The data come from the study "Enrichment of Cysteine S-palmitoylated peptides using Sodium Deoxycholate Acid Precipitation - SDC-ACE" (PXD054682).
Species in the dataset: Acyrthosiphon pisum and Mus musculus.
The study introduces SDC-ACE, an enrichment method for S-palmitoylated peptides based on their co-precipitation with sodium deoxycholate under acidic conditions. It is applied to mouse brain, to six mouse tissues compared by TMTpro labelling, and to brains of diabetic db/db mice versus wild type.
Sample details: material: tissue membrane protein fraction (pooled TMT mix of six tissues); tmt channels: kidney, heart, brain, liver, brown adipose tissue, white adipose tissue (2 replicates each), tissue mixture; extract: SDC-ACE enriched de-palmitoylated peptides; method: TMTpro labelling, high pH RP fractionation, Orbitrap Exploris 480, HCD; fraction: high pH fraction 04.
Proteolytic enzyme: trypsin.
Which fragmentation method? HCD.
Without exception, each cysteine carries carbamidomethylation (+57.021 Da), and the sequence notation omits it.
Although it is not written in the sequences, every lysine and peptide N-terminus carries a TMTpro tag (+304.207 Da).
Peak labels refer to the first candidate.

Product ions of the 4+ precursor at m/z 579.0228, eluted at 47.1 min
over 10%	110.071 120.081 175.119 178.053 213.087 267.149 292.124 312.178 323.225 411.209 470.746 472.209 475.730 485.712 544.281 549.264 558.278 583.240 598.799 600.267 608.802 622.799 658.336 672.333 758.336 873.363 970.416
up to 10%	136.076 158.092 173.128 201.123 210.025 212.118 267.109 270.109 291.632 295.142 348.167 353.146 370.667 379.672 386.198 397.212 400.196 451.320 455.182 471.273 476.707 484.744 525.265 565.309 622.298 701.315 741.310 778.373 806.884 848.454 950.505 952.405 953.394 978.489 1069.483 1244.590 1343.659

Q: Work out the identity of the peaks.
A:
120.081  immonium F
622.799  b7 2+
472.209  y3
110.071  immonium H
600.267  y4
672.333  b8 2+
175.119  y1
970.416  y8
583.240  y4-NH3
558.278  b6 2+
758.336  y6
312.178  y2
873.363  y7
213.087  internal PD
292.124  y4-NH3 2+
485.712  y8 2+
267.109  internal HE
952.405  y8-H2O
701.315  y5
1244.590  b7
978.489  b5
270.109  internal PDG
953.394  y8-NH3
136.076  immonium Y
806.884  b11 2+
455.182  y3-NH3
476.707  y8-H2O 2+
379.672  y6 2+
778.373  b10 2+
1343.659  b8
741.310  y6-NH3
158.092  y1-NH3
1069.483  y9
370.667  y6-H2O 2+

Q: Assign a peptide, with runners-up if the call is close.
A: FFESYHEVPDGTQCHR
Confidence in the match: 99%
Other candidates: none in contention

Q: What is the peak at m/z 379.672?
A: The m/z 379.672 peak is y6 2+, meaning the last 6 residues (GTQCHR), charge 2+.

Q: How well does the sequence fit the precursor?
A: Theory gives m/z 579.0224; the error is then +0.7 ppm.

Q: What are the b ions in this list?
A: b5, b6, b7, b8, b10 and b11.

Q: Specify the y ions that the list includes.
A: y1, y2, y3, y4, y5, y6, y7, y8 and y9.